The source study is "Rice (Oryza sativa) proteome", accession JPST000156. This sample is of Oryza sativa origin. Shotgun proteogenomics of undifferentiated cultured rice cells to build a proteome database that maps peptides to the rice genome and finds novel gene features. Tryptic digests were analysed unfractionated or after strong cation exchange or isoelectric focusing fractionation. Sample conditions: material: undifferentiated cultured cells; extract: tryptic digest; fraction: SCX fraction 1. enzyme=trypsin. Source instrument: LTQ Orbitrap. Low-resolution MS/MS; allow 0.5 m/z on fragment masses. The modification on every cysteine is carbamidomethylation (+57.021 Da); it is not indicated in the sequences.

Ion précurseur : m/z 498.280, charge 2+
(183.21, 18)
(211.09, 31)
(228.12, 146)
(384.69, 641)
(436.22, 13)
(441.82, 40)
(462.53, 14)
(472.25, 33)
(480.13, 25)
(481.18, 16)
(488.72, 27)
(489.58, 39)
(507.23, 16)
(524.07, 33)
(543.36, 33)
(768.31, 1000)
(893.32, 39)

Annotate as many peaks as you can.
768.31 (y7), 384.69 (y7^2), 228.12 (b2), 441.82 (y8^2), 524.07 (b5), 472.25 (y4), 543.36 (y5), 211.09 (b2-17), 507.23 (b5-17), 436.22 (b4-17)

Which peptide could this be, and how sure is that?
INPQAPLDK, probability 0.99

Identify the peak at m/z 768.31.
mz=768.31; ion=y7; description=the last 7 residues (PQAPLDK), charge 1+

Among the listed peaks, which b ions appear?
b2 and b5.

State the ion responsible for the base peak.
The identity of the m/z 768.31 peak is y7: the last 7 residues (PQAPLDK), charge 1+.

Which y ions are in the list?
y4, y5, y7 and y8.